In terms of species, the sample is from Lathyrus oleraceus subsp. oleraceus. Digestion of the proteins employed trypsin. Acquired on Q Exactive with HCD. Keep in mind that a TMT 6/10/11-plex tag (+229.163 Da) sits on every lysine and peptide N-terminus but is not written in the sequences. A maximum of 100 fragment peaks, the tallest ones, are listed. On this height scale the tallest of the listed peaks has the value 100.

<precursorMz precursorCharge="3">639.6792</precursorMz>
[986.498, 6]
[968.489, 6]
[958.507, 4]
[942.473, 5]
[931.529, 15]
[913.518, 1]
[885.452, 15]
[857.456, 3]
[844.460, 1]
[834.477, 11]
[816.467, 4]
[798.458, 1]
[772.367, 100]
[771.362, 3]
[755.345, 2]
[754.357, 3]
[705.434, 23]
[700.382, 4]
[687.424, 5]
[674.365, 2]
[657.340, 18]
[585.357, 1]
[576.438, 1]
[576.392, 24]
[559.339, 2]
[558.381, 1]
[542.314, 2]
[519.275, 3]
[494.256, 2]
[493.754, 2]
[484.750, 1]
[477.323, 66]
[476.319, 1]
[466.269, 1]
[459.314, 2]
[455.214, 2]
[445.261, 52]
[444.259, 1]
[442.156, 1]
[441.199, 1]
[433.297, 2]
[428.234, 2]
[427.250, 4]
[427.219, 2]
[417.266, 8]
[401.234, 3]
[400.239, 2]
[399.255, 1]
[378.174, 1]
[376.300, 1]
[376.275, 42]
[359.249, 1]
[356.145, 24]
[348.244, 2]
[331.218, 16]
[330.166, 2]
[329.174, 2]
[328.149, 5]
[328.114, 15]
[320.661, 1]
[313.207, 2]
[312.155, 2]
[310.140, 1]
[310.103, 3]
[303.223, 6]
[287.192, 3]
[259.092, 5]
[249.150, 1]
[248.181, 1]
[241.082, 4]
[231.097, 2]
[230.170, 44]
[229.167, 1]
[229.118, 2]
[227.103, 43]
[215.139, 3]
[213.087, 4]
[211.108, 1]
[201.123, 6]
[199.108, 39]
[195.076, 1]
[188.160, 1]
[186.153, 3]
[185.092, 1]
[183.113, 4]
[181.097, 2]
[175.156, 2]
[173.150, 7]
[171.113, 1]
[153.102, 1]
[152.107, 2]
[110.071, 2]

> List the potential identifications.
TNPDDLTPEEVTK [99%]

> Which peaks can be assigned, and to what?
171.11 (internal-TP-CO); 181.10 (internal-TP-H2O); 183.11 (internal-VT-H2O); 185.09 (internal-PD-CO); 199.11 (internal-TP); 201.12 (internal-VT); 213.09 (internal-PD); 215.14 (internal-LT); 227.10 (internal-PE); 229.12 (internal-DL); 230.17 (whole tag); 231.10 (internal-EE-CO); 241.08 (internal-EE-H2O); 259.09 (internal-EE); 303.22 (a1); 310.14 (internal-TPE-H2O); 312.16 (internal-DLT-H2O); 328.11 (internal-PDD); 328.15 (internal-TPE); 330.17 (internal-DLT); 331.22 (b1); 356.15 (internal-PEE); 359.25 (y1-NH3); 376.28 (y1); 417.27 (a2); 427.22 (internal-DLTP); 427.25 (b2-H2O); 428.23 (b2-NH3); 441.20 (internal-PDDL); 442.16 (internal-NPDD); 445.26 (b2); 455.21 (internal-PEEV); 459.31 (y2-H2O); 466.27 (y6^2); 477.32 (y2); 542.31 (b3); 558.38 (y3-H2O); 576.39 (y3); 657.34 (b4); 687.42 (y4-H2O); 705.43 (y4); 754.36 (b5-H2O); 755.35 (b5-NH3); 772.37 (b5); 816.47 (y5-H2O); 834.48 (y5); 857.46 (a6); 885.45 (b6); 913.52 (y6-H2O); 931.53 (y6); 958.51 (a7); 968.49 (b7-H2O); 986.50 (b7)

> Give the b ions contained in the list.
b1, b2, b3, b4, b5, b6 and b7.

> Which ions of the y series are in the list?
y1, y2, y3, y4, y5 and y6.